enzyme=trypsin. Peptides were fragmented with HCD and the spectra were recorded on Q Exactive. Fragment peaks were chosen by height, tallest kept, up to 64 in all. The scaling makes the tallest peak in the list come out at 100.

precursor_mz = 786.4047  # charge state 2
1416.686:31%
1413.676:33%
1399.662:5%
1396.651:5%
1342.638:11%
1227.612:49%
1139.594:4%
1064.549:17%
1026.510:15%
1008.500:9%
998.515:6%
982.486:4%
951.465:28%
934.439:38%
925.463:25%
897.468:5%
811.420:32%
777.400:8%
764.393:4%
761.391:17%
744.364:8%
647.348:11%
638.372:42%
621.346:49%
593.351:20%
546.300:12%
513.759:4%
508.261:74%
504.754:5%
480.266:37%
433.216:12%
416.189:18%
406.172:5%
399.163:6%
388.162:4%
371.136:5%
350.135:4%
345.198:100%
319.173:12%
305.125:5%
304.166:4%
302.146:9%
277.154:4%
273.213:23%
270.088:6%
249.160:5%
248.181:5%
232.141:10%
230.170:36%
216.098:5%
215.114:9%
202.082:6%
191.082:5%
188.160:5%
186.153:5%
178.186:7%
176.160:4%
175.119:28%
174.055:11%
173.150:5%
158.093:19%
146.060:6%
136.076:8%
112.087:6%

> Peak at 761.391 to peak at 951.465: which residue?
Between the peaks lies a gap of 190.074, matching tryptophan (W) with oxidation to kynurenine, for which the residue mass is 190.074.

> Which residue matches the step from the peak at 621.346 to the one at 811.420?
The spacing comes out at 190.074. That corresponds to tryptophan (W) with oxidation to kynurenine, residue mass 190.074.

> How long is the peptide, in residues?
11 residues long.

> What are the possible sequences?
{"(+229.16)-DYIW(+3.99)NTLNSGR": "90%"}

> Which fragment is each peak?
b1 (345.20) | b2 (508.26) | y10 (1227.61) | b3 (621.35) | y8-17 (934.44) | a2 (480.27) | intact tag (230.17) | b4 (811.42) | y1 (175.12) | y8 (951.47) | b5 (925.46) | a3 (593.35) | y1-17 (158.09) | y4-17 (416.19) | y9 (1064.55) | y7 (761.39) | b6 (1026.51) | y3 (319.17) | y4 (433.22) | y5 (546.30) | y6 (647.35) | y2 (232.14) | b6-18 (1008.50) | y3-17 (302.15) | y2-17 (215.11) | y7-17 (744.36) | precursor-18^2 (777.40) | imm. Y (136.08) | a6 (998.52) | int(NS) (202.08) | imm. R-17 (112.09) | int(NT) (216.10) | a5 (897.47) | int(W(+3.99)N) (305.13) | int(W(+3.99)NT) (406.17) | int(YI-28) (249.16) | int(YI) (277.15) | b7 (1139.59) | int(W(+3.99)NT-18) (388.16) | int(IW(+3.99)) (304.17)